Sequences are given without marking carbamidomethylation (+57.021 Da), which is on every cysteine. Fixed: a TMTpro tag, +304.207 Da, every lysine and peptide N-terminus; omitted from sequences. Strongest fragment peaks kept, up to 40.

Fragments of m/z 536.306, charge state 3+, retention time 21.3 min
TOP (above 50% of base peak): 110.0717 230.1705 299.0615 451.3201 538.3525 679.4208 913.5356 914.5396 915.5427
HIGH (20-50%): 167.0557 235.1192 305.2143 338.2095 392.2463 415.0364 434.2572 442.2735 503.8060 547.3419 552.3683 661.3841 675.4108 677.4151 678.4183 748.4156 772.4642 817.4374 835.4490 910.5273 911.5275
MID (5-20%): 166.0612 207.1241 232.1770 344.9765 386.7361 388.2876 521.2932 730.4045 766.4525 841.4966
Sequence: EINSSPHSK
Estimated confidence: high, 99%
Lower-ranked matches: none found
Modifications: only the fixed ones; Calculated monoisotopic mass: 1605.8972 Da; Intensity explained: 37%; Cleavages seen: 8 of 8; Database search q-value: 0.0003; Order not shown by the fragments: none
Annotation: 451.3201 = y1; 538.3525 = y2; 675.4108 = y3; 338.2095 = y3++; 772.4642 = y4; 386.7361 = y4++; 434.2572 = b1; 547.3419 = b2; 661.3841 = b3; 748.4156 = b4; 835.4490 = b5; 730.4045 = b4-H2O; 817.4374 = b5-H2O; 110.0717 = H immonium; 305.2143 = tag ion

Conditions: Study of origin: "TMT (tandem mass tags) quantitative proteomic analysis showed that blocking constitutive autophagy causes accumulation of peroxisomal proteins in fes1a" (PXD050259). Taxonomy: Arabidopsis thaliana. The sample: material: seedlings; medium: MS solid medium. Protease used: trypsin. Spectra were acquired by HCD fragmentation; the instrument was Q Exactive HF.